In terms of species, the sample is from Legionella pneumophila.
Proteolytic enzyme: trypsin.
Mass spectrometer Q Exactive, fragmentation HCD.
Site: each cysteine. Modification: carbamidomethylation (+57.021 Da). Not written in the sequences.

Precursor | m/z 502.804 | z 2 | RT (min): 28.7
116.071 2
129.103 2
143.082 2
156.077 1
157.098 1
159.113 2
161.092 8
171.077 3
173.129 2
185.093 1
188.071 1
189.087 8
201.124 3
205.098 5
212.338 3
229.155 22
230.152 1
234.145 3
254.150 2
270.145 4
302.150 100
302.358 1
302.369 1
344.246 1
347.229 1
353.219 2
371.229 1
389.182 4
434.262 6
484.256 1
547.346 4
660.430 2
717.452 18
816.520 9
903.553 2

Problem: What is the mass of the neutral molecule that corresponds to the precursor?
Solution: That works out to 1003.593 Da: (m/z − 1.00728) × 2.

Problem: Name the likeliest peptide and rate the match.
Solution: TSVGLISLSK - 99%

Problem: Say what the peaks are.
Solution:
234.145,y2
347.229,y3
434.262,y4
547.346,y5
660.430,y6
717.452,y7
816.520,y8
903.553,y9
189.087,b2
129.103,y1-18
171.077,b2-18
270.145,b3-18
161.092,a2
371.229,int. GLIS

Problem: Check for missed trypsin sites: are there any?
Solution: Missed sites: 0.

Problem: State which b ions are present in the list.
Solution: b2.

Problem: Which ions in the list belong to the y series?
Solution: y2, y3, y4, y5, y6, y7, y8 and y9.

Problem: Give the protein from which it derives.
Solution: Protein-disulfide reductase DsbD (C3928_08490, A0A2S6F040), residues 438 to 447; the same sequence is also encoded elsewhere (other genes: 2).